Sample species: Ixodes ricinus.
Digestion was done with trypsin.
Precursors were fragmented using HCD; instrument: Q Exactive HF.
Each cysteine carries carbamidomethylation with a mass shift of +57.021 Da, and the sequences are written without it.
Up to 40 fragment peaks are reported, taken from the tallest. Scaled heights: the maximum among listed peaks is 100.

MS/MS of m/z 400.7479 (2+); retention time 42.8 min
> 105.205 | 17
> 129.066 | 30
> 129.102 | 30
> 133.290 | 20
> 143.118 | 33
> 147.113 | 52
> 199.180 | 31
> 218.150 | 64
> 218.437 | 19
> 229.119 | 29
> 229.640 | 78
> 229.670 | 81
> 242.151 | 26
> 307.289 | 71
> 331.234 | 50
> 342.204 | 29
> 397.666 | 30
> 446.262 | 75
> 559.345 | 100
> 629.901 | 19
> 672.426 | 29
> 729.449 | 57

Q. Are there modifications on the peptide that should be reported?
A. No reportable modification.

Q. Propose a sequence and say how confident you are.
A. AGLLDLAK 0.99

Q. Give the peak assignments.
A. 129.066 = b2 | 129.102 = y1-H2O | 147.113 = y1 | 218.150 = y2 | 229.119 = internal LD | 242.151 = b3 | 331.234 = y3 | 342.204 = internal LLD | 446.262 = y4 | 559.345 = y5 | 672.426 = y6 | 729.449 = y7

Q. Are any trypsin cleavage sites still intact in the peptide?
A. There are none.

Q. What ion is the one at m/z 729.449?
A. The ion y7 accounts for m/z 729.449: the last 7 residues (GLLDLAK), charge 1+.

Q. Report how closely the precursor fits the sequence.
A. Theory gives m/z 400.7475; the error is then +1.1 ppm.

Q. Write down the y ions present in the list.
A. y1, y2, y3, y4, y5, y6 and y7.